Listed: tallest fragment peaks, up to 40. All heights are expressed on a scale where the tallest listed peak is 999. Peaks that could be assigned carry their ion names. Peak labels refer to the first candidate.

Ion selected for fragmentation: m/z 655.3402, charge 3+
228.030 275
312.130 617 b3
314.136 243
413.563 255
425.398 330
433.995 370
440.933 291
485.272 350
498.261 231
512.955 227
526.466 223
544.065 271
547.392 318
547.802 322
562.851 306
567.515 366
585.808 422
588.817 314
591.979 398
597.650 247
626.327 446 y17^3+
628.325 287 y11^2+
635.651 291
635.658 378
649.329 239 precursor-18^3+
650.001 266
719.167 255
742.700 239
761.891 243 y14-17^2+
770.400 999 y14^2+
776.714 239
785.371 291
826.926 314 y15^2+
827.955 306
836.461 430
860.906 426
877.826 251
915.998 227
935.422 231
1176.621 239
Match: SSHIANVERVPFDAATLH - 60%
Neutral mass: 1962.999 Da

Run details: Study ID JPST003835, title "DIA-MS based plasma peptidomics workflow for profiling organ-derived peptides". Sample organism: Mus musculus. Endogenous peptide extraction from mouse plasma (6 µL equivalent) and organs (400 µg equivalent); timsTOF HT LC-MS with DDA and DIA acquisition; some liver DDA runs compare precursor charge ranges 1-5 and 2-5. Sample conditions: material: plasma; extract: endogenous peptide extract. Keep in mind that nobody digested this sample with a protease before measuring it. Measurements were performed with timsTOF HT as the instrument.